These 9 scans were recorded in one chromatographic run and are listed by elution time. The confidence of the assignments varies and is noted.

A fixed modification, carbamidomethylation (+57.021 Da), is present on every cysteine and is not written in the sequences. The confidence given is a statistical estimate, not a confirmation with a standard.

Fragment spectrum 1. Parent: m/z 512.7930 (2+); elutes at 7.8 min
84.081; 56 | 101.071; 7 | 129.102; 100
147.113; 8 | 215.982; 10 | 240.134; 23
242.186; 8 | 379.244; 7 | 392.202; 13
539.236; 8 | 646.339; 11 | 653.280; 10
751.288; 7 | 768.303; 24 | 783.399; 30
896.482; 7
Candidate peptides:
* KLHELQEK, 99%
Theoretical neutral mass: 1023.5713 Da | Protein: Apolipoprotein A-I (APOA1, P02647) | Observed mass: 1023.571 Da
What each peak is: y_1-H2O at 129.102 | Imm-K-NH3 at 84.081 | y_6 at 783.399 | y_6^2+ at 392.202 | y_5 at 646.339 | b_2 at 242.186 | y_1 at 147.113 | y_7 at 896.482 | b_3 at 379.244 | Imm-Q at 101.071

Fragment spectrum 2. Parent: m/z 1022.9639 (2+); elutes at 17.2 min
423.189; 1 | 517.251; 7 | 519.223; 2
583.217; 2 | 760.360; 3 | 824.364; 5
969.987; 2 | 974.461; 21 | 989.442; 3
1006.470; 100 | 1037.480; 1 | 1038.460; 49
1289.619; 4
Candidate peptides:
* AWLRCYGMPGM[+15.9949]SSLQDR selected as M+1, 40%
* AWLRCYGMP[+15.9949]GMSSLQDR selected as M+1, 20%
Observed mass: 2043.913 Da (M+1 peak)
What each peak is (best match): y_9 at 1006.470 | b_8 at 1038.460 | y_9-NH3 at 989.442

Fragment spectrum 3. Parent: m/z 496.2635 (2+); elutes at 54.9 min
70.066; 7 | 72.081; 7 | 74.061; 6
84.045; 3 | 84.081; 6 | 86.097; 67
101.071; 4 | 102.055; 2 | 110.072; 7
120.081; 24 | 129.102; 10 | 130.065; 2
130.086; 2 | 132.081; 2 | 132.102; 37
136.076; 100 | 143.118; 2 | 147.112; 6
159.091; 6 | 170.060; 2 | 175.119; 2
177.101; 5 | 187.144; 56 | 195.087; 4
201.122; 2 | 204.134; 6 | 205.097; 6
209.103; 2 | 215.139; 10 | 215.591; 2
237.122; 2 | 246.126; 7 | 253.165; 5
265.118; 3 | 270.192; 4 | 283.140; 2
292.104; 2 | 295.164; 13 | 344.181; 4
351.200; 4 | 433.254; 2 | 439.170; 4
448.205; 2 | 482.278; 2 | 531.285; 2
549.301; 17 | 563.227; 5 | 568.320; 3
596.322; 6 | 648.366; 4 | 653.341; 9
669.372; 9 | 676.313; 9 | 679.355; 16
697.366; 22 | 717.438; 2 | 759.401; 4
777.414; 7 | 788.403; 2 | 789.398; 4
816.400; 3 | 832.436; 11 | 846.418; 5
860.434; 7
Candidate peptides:
* IRYYTYL, 95%
Theoretical neutral mass: 990.5175 Da | Protein: Complement C3 (C3, P01024) | Observed mass: 990.512 Da
What each peak is: Imm-Y at 136.076 | Imm-L/I at 86.097 | y_1 at 132.102 | b_5 at 697.366 | b_5-H2O at 679.355 | y_2 at 295.164 | a_6 at 832.436 | a_5 at 669.372 | b_6 at 860.434 | b_4 at 596.322 | Imm-T at 74.061 | b_2-NH3 at 253.165 | b_2 at 270.192 | a_4 at 568.320 | internal YT at 265.118 | internal YT-CO at 237.122 | b_3 at 433.254

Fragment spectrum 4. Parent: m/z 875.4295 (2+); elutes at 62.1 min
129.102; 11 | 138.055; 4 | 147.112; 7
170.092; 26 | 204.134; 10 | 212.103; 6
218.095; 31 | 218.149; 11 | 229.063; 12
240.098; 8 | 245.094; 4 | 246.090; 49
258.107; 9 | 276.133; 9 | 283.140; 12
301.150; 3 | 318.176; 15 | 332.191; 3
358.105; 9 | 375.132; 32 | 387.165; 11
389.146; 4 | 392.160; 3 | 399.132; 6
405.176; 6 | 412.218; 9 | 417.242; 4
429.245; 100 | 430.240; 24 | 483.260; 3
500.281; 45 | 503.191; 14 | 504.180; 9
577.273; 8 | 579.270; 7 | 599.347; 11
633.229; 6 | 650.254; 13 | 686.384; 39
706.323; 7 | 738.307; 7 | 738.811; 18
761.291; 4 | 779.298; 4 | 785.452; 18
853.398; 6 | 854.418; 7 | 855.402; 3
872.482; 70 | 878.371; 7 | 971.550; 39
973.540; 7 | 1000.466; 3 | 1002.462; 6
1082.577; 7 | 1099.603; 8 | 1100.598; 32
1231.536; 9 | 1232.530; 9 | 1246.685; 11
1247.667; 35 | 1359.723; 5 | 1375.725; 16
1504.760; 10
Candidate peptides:
* NMEQFQ[+0.9840]VSVSVAPNAK, 99%
Theoretical neutral mass: 1748.8403 Da | Protein: Inter-alpha-trypsin inhibitor heavy chain H4 (ITIH4, Q14624) | Observed mass: 1748.844 Da
What each peak is: y_4 at 429.245 | y_9 at 872.482 | b_2 at 246.090 | y_5 at 500.281 | y_10 at 971.550 | y_7 at 686.384 | y_12 at 1247.667 | b_3 at 375.132 | y_11 at 1100.598 | a_2 at 218.095 | y_8 at 785.452 | y_13 at 1375.725 | b_4 at 503.191 | b_5 at 650.254 | internal APN at 283.140 | b_2-NH3 at 229.063 | y_6 at 599.347 | y_2 at 218.149 | y_1-H2O at 129.102 | internal EQF-H2O at 387.165 | y_14 at 1504.760 | y_4-NH3 at 412.218 | internal EQ at 258.107 | internal QF at 276.133 | b_3-NH3 at 358.105 | internal EQ-H2O at 240.098 | y_1 at 147.112 | y_11-H2O at 1082.577 | b_7 at 878.371 | internal PN at 212.103 | internal EQF at 405.176 | b_5-NH3 at 633.229 | internal MEQ at 389.146 | b_6 at 779.298 | b_6-H2O at 761.291 | y_3 at 332.191 | y_5-NH3 at 483.260

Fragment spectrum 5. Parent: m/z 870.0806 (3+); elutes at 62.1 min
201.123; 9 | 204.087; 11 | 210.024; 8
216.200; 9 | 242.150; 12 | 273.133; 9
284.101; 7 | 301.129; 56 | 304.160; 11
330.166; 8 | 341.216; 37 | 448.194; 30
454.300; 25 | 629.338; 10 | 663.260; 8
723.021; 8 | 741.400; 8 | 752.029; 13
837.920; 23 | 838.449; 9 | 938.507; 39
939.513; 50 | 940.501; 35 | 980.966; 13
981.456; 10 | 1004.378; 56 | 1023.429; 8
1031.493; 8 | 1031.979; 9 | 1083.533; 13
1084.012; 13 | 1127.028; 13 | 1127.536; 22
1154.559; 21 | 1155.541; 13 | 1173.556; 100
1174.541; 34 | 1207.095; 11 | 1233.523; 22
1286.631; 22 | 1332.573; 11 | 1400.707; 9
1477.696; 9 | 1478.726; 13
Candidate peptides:
* YHFVTPLTSMVVTKPEDN[+0.9840]EDER, 85%
Theoretical neutral mass: 2607.2163 Da | Protein: Inter-alpha-trypsin inhibitor heavy chain H3 (ITIH3, Q06033) | Observed mass: 2607.220 Da
What each peak is: b_2 at 301.129 | y_8 at 1004.378 | b_3 at 448.194 | y_10 at 1233.523 | y_20^2+ at 1154.559 | y_17^2+ at 980.966 | y_11 at 1332.573 | y_2 at 304.160 | a_2 at 273.133 | y_18^2+ at 1031.493 | y_5 at 663.260

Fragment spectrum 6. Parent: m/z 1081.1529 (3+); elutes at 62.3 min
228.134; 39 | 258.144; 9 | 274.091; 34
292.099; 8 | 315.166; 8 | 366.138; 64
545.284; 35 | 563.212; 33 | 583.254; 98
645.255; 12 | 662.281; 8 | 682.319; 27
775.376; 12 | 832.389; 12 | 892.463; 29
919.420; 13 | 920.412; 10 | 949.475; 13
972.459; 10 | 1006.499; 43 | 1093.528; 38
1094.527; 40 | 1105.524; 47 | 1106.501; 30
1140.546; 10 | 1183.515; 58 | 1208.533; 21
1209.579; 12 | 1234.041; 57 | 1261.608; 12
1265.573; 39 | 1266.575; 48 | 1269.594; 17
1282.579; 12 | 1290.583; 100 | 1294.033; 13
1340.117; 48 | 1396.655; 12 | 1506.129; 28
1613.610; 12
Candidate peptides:
* CSSN[+0.9840]LVLTGSSERECQGNGVWSGTEPICR, 80%
Observed mass: 3240.437 Da
What each peak is: y_23^2+ at 1290.583 | y_21^2+ at 1183.515 | b_23^2+ at 1234.041 | y_24^2+ at 1340.117 | y_9 at 1105.524 | y_4 at 545.284 | b_5 at 563.212 | y_8 at 919.420 | b_7 at 775.376 | y_11 at 1261.608 | y_25^2+ at 1396.655 | b_6-NH3 at 645.255 | y_7 at 832.389 | b_6 at 662.281

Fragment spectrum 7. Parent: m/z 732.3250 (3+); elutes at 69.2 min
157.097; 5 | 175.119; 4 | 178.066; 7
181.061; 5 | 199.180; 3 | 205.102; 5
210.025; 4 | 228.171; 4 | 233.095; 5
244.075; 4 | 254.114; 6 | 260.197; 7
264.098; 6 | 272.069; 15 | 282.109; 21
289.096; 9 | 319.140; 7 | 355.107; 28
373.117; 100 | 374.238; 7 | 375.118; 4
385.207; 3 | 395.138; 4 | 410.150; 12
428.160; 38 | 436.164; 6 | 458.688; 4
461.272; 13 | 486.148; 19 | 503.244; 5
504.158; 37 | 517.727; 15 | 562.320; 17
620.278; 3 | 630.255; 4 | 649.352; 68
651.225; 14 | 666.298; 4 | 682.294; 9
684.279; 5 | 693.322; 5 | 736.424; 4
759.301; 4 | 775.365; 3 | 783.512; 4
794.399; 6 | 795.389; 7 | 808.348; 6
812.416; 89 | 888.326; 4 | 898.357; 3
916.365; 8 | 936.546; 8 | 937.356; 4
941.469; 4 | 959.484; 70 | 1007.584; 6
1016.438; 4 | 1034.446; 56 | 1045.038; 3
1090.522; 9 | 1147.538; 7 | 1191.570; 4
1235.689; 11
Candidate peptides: unknown
Observed mass: 2193.953 Da

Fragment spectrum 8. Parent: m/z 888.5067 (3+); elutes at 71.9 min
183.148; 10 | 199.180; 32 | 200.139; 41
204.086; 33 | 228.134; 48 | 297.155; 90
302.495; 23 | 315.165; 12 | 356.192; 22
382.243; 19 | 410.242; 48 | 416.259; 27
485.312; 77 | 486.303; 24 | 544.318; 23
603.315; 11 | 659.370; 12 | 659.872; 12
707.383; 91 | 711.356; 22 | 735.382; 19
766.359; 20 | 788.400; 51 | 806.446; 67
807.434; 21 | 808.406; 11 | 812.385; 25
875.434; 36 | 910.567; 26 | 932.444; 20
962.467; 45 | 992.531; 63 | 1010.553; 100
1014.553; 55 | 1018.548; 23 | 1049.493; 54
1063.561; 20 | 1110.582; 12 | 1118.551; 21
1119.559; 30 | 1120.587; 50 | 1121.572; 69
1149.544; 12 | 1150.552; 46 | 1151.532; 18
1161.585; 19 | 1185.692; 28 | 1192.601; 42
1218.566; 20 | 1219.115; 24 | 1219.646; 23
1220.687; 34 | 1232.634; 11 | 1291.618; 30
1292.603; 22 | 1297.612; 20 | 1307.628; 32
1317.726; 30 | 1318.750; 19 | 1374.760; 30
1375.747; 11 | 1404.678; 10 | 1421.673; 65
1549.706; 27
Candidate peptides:
* LLPAQLPAEKEVGPPLPQ[+0.9840]EAVPLQK, 80%
Observed mass: 2662.498 Da
What each peak is: y_9 at 1010.553 | internal PAQ at 297.155 | y_4 at 485.312 | y_9-H2O at 992.531 | y_19^2+ at 1014.553 | internal LPAQ at 410.242 | y_11 at 1220.687 | a_2 at 199.180 | y_12 at 1317.726 | y_13 at 1374.760 | y_12^2+ iso1 at 659.872 | y_12^2+ at 659.370

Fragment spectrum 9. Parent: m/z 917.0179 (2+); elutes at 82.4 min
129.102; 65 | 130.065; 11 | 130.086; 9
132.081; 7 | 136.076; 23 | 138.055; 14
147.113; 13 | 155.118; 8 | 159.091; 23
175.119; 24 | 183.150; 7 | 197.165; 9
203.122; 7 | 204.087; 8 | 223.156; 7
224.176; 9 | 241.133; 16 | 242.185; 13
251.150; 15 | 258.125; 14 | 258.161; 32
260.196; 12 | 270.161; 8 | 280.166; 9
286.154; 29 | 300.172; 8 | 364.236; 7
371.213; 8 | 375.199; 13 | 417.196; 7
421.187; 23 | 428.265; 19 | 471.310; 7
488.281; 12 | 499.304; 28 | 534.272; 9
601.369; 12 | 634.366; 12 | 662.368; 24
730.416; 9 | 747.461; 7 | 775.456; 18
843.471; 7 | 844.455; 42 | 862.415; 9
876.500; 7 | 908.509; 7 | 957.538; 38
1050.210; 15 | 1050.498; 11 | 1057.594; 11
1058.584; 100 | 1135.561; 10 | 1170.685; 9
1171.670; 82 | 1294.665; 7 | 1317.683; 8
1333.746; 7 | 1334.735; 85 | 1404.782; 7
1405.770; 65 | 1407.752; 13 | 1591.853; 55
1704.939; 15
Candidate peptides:
* KLWAYLTINQ[+0.9840]LLAER, 95%
Theoretical neutral mass: 1832.0196 Da | Protein: Inter-alpha-trypsin inhibitor heavy chain H2 (ITIH2, P19823) | Observed mass: 1832.021 Da
What each peak is: y_9 at 1058.584 | y_11 at 1334.735 | y_10 at 1171.670 | y_12 at 1405.770 | y_13 at 1591.853 | y_7 at 844.455 | y_8 at 957.538 | y_2-H2O at 286.154 | b_4 at 499.304 | b_5 at 662.368 | y_1 at 175.119 | Imm-Y at 136.076 | internal WAY at 421.187 | Imm-W at 159.091 | b_3 at 428.265 | b_6 at 775.456 | y_14 at 1704.939 | internal WA at 258.125 | b_2 at 242.185 | y_3 at 375.199 | y_4 at 488.281 | y_5 at 601.369 | b_2-H2O at 224.176 | y_6 at 730.416 | internal LWAY at 534.272 | internal LW at 300.172 | b_7 at 876.500 | p-NH3^2+ at 908.509 | a_4 at 471.310 | a_6 at 747.461

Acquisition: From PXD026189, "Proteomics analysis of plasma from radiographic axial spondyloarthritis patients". The specimen is from Homo sapiens. Plasma proteomics of biologic-naive axial spondyloarthritis patients before and during treatment with the TNF inhibitor adalimumab, sampled at baseline, day 3-5, week 2 and week 14. Patients were classified as responders or non-responders by ASAS20 at week 14 to find markers of treatment effect and response. Recorded for this sample: material: depleted plasma; treatment: adalimumab; clinical group: axial spondyloarthritis, non-responder. Proteins were subjected to digestion with trypsin. The instrument used was Q Exactive HF.